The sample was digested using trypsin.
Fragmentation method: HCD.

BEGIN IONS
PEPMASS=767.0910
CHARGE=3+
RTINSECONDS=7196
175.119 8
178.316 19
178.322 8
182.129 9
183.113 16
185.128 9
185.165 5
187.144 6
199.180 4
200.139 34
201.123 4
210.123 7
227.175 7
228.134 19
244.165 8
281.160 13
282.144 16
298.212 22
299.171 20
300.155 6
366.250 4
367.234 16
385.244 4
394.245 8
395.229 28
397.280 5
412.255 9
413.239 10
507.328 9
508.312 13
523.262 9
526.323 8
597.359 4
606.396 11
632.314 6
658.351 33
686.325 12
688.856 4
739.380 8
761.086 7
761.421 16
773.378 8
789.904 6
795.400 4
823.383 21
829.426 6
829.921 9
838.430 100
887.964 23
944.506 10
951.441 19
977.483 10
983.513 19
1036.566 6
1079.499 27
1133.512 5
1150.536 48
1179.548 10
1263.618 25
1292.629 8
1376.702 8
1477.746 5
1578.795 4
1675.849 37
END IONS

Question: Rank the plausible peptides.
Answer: QVAILVPTTLLAQQHYNSFR (prob. 0.99)

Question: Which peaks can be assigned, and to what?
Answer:
| m/z | ion |
|---|---|
| 175.119 | y1+ |
| 185.128 | int AI |
| 199.180 | int IL-CO |
| 200.139 | a2+ |
| 210.123 | b2-H2O+ |
| 227.175 | int IL |
| 228.134 | b2+ |
| 281.160 | b3-H2O+ |
| 282.144 | b3-NH3+ |
| 298.212 | int AIL |
| 299.171 | b3+ |
| 300.155 | int PTT |
| 394.245 | b4-H2O+ |
| 395.229 | b4-NH3+ |
| 397.280 | int VAIL |
| 412.255 | b4+ |
| 413.239 | int PTTL |
| 507.328 | b5-H2O+ |
| 508.312 | b5-NH3+ |
| 523.262 | y4+ |
| 526.323 | int PTTLL |
| 597.359 | int PTTLLA |
| 606.396 | b6-H2O+ |
| 632.314 | y10++ |
| 686.325 | y5+ |
| 688.856 | y11++ |
| 739.380 | y12++ |
| 761.086 | p-H2O+++ |
| 761.421 | p-H2O+++ isotope |
| 789.904 | y13++ |
| 823.383 | y6+ |
| 829.426 | y14-H2O++ |
| 829.921 | y14-NH3++ |
| 838.430 | y14++ |
| 887.964 | y15++ |
| 944.506 | y16++ |
| 951.441 | y7+ |
| 1036.566 | y18++ |
| 1079.499 | y8+ |
| 1133.512 | y9-NH3+ |
| 1150.536 | y9+ |
| 1263.618 | y10+ |
| 1376.702 | y11+ |
| 1477.746 | y12+ |
| 1578.795 | y13+ |
| 1675.849 | y14+ |